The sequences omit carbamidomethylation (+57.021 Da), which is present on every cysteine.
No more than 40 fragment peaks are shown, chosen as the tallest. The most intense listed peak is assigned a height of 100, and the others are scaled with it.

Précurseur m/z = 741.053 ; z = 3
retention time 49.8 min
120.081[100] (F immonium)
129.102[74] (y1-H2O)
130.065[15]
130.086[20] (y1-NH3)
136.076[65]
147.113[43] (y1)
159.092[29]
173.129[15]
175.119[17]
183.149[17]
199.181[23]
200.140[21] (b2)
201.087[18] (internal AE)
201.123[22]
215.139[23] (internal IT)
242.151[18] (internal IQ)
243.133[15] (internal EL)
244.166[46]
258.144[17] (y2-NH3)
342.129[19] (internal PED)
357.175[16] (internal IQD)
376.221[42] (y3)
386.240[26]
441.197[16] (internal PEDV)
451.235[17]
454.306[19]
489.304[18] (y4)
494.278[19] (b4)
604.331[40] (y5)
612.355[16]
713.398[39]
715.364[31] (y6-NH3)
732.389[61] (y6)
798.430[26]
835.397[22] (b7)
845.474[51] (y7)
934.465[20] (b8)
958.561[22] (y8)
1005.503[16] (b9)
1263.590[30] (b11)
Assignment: AKFFPEDVAEELIQDITQK
Estimated confidence: 99%
Other possibilities: none found
Mods: none
Formula: C101H157N23O33
Theoretical neutral mass: 2220.1314 Da
Share of listed intensity explained: 66%
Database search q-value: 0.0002
Source protein: Ezrin (EZR, A0A8V0XUZ3)
Position in protein: 115-133
Neutral mass: 2220.137 Da

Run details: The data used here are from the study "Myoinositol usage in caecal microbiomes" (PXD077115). The biological source of the sample is Gallus gallus. Culture cell pellets washed in PBS, lysed in SDS buffer, SDS-PAGE with in-gel trypsin digestion, C18 stage-tip cleanup; label-free LC-MS/MS on Orbitrap; protein-SIP analysis with Sipros4. Recorded for this sample: material: enrichment culture cell pellet from caecal digesta; treatment: 13C-labelled myo-inositol, 1 mM; dose: 1 mM; time: 8 hour incubation; medium: anaerobic minimal medium, 39 °C. Proteins were proteolysed with trypsin. Spectra from Q Exactive HF, fragmentation method HCD.